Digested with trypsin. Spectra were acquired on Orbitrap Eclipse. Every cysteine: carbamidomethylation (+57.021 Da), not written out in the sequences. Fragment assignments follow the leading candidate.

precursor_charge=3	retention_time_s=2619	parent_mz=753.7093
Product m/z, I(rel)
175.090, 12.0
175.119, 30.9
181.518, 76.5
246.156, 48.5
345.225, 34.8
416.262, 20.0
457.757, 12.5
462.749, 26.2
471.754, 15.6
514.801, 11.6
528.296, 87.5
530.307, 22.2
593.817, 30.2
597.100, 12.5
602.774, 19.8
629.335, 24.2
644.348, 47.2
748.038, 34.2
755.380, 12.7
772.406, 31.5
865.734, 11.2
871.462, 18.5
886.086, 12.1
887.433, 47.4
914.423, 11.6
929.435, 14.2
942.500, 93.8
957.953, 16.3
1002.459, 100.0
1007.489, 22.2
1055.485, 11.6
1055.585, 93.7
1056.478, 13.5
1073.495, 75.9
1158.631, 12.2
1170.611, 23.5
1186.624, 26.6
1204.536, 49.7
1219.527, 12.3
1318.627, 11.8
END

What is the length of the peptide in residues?
Peptide length = 21 residues.

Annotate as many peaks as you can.
175.119 y1, 246.156 y2, 345.225 y3, 416.262 y4, 530.307 y5, 644.348 y6, 772.406 y7, 887.433 y8, 1002.459 y9, 1073.495 y10, 1204.536 y11, 602.774 y11^2, 871.462 b8, 942.500 b9, 471.754 b9^2, 1055.585 b10, 528.296 b10^2, 1186.624 b11, 593.817 b11^2, 629.335 b12^2, 957.953 b18^2, 1007.489 b19^2, 755.380 y7-17, 1055.485 y10-18, 1056.478 y10-17, 462.749 b9-18^2, 1158.631 a11, 748.038 precursor-17^3

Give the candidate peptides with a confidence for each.
TSGLRDQLALMADDQNNAVAR
Confidence in the match: almost certain, 99%
Alternative assignments: none close

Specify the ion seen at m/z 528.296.
m/z 528.296 is b10^2: the first 10 residues (TSGLRDQLAL), charge 2+.